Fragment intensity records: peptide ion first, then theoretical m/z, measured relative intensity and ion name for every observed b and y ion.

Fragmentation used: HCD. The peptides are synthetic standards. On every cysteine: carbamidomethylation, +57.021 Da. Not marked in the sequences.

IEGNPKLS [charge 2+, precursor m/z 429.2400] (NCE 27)
106.0499 <6> "y1", 219.1339 <7> "y2",
243.1339 <60> "b2", 300.1554 <6> "b3",
320.1767 <3> "b6^2", 376.7187 <7> "b7^2",
414.1983 <7> "b4", 444.2816 <43> "y4",
558.3246 <6> "y5", 615.3461 <100> "y6",
639.3461 <16> "b6", 744.3887 <80> "y7",
752.4301 <4> "b7"

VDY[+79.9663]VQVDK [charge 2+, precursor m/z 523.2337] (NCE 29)
147.1128 <9> "y1", 215.1026 <19> "b2",
262.1397 <17> "y2", 361.2082 <14> "y3",
458.1323 <29> "b3", 473.6995 <7> "y7^2",
489.2667 <14> "y4", 557.2007 <8> "b4",
588.3351 <17> "y5", 685.2593 <13> "b5",
784.3277 <3> "b6", 831.3648 <43> "y6",
946.3918 <100> "y7"

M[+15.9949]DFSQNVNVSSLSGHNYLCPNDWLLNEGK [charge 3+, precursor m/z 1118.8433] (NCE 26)
204.1343 <18> "y2", 263.0696 <81> "b2",
333.1768 <7> "y3", 410.1380 <100> "b3",
447.2198 <37> "y4", 497.1701 <22> "b4",
560.3038 <33> "y5", 593.2986 <7> "y10^2",
625.2286 <7> "b5", 739.2715 <15> "b6",
838.3400 <37> "b7", 859.4672 <33> "y7",
867.3810 <5> "b16^2", 936.9385 <5> "y15^2",
965.4492 <18> "y16^2", 974.4942 <5> "y8",
1008.9653 <15> "y17^2", 1051.4513 <15> "b9",
1065.5073 <5> "y18^2", 1109.0233 <7> "y19^2",
1152.5393 <48> "y20^2", 1185.5898 <73> "y10",
1202.0735 <16> "y21^2", 1259.0950 <85> "y22^2",
1308.6292 <14> "y23^2", 1345.6205 <36> "y11",
1365.6506 <34> "y24^2", 1458.7046 <19> "y12",
1473.1959 <32> "y26^2", 1546.7302 <8> "y27^2"

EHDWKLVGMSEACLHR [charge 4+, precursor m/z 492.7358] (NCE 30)
156.5926 <6> "y2^2", 175.1190 <45> "y1",
213.1346 <4> "y3^2", 267.1088 <40> "b2",
293.1499 <18> "y4^2", 312.1779 <63> "y2",
328.6685 <24> "y5^2", 382.1357 <37> "b3",
393.1898 <10> "y6^2", 395.1903 <3> "b10^3",
405.2007 <3> "b6^2", 425.2619 <59> "y3",
436.7058 <39> "y7^2", 438.2045 <3> "b11^3",
502.2260 <25> "y8^2", 530.7368 <100> "y9^2",
567.9448 <12> "y14^3", 568.2150 <6> "b4",
580.2710 <44> "y10^2", 585.2926 <63> "y4",
592.2819 <12> "b10^2", 636.8130 <12> "y11^2",
656.3297 <60> "y5", 696.3100 <15> "b5",
700.8605 <5> "y12^2", 785.3723 <22> "y6",
872.4043 <43> "y7", 1060.4663 <18> "y9"

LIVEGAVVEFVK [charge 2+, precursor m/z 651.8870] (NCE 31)
147.1128 <9> "y1", 227.1754 <74> "b2",
246.1812 <3> "y2", 326.2438 <12> "b3",
393.2496 <8> "y3", 455.2864 <3> "b4",
489.2687 <1> "y9^2", 512.3079 <1> "b5",
522.2922 <12> "y4", 538.8030 <5> "y10^2",
583.3450 <2> "b6", 621.3607 <14> "y5",
682.4134 <1> "b7", 720.4291 <13> "y6",
791.4662 <9> "y7", 848.4876 <67> "y8",
977.5302 <63> "y9", 1076.5986 <100> "y10",
1189.6827 <4> "y11"

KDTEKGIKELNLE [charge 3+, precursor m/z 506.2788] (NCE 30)
148.0604 <88> "y1", 244.1292 <6> "b2",
261.1445 <28> "y2", 345.1768 <2> "b3",
386.7136 <3> "b7^2", 450.7611 <2> "b8^2",
474.2195 <5> "b4", 515.2824 <5> "b9^2",
571.8244 <22> "b10^2", 602.3144 <8> "b5",
628.8459 <100> "b11^2", 637.3535 <2> "y11^2",
659.3359 <3> "b6", 685.3879 <60> "b12^2",
694.8670 <8> "y12^2", 745.4091 <3> "y6",
772.4199 <6> "b7", 900.5149 <3> "b8",
915.5146 <3> "y8", 1029.5575 <1> "b9",
1142.6416 <2> "b10"

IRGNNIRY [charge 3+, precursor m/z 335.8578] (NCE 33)
182.0812 <17> "y1", 270.1924 <16> "b2",
278.1535 <3> "b5^2", 327.2139 <9> "b3",
338.1823 <100> "y2", 441.2568 <44> "b4",
446.7410 <6> "y7^2", 451.2664 <28> "y3",
555.2997 <31> "b5", 565.3093 <5> "y4"

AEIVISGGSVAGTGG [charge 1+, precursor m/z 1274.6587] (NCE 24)
314.1711 <12> "b3", 362.1670 <9> "y5",
413.2395 <35> "b4", 461.2354 <6> "y6",
526.3235 <41> "b5", 548.2675 <6> "y7",
605.2889 <12> "y8", 613.3555 <22> "b6",
662.3104 <43> "y9", 670.3770 <7> "b7",
727.3985 <48> "b8", 749.3424 <84> "y10",
814.4305 <55> "b9", 862.4265 <36> "y11",
913.4989 <46> "b10", 961.4949 <13> "y12",
984.5360 <100> "b11", 1041.5575 <32> "b12",
1074.5790 <4> "y13", 1142.6052 <58> "b13",
1199.6266 <14> "b14"

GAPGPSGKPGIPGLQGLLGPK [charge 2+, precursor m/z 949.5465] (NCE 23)
244.1656 <2> "y2", 301.1870 <4> "y3",
414.2711 <1> "y4", 584.3766 <1> "y6",
652.3413 <6> "b8", 687.9270 <1> "y14^2",
808.4802 <5> "y17^2", 885.5173 <100> "y19^2",
919.4996 <8> "b11", 921.0358 <2> "y20^2",
979.5935 <12> "y10", 1246.7518 <23> "y13",
1654.9275 <1> "b19"